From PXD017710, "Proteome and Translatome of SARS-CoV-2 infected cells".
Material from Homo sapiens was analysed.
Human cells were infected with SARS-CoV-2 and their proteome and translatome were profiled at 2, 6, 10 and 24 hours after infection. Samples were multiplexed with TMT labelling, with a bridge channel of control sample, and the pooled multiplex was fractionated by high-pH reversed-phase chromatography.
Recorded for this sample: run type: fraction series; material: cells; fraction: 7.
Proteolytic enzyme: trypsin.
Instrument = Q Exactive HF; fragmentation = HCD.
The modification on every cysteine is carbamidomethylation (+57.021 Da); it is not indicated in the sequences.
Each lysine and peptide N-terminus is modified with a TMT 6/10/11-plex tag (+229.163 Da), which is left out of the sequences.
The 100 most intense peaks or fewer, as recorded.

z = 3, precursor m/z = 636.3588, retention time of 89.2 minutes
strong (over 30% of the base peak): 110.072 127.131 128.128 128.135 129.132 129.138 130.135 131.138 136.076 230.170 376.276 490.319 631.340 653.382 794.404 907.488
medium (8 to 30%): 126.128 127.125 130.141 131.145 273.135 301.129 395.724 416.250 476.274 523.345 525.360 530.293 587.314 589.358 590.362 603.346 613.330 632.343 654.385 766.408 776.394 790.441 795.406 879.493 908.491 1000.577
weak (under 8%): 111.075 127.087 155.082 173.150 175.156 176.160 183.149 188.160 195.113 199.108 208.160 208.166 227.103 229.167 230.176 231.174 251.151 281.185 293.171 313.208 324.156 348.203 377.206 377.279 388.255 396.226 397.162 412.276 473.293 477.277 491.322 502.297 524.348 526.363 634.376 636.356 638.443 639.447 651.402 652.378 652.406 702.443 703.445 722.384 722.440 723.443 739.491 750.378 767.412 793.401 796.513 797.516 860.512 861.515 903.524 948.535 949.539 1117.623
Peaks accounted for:
* 110.072 = imm(H)
* 794.404 = b4
* 631.340 = b3
* 230.170 = tag ion
* 653.382 = y3
* 136.076 = imm(Y)
* 129.132 = reporter
* 490.319 = y2
* 907.488 = b5
* 376.276 = y1
* 129.138 = reporter
* 128.135 = reporter
* 130.135 = reporter
* 127.131 = reporter
* 128.128 = reporter
* 131.138 = reporter
* 127.125 = reporter
* 130.141 = reporter
* 126.128 = reporter
* 766.408 = a4
* 530.293 = b2
* 603.346 = a3
* 790.441 = y4
* 795.406 = b4 M+1
* 613.330 = b3-H2O
* 131.145 = reporter
* 416.250 = b1
* 395.724 = y4++
* 273.135 = internal HY-CO
* 301.129 = internal HY
* 908.491 = b5 M+1
* 776.394 = b4-H2O
* 654.385 = y3 M+1
* 632.343 = b3 M+1
* 1000.577 = y6
* 879.493 = a5
* 473.293 = y2-NH3
* 1117.623 = b7
* 348.203 = internal PLH
* 377.279 = y1 M+1
* 767.412 = a4 M+1
* 396.226 = y4++ M+1
* 231.174 = tag ion M+1
* 251.151 = internal LH
* 491.322 = y2 M+1
* 502.297 = a2
* 388.255 = a1
* 111.075 = imm(H) M+1
* 903.524 = y5
* 636.356 = prec+++
Assignment: WNTYIPLHYNK [near certain]
PTMs: only the fixed ones
Theoretical neutral mass: 1906.0507 Da
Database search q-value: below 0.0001
Taxon: Homo sapiens
Observed mass: 1906.055 Da
Further peaks fit a co-eluting peptide: M(ox)VIITGPPEAQFK [z=3] - b2 476.274, y2 523.345, b3 589.358, y3 651.402, b4 702.443, y4 722.440, b6 860.512, y6 948.535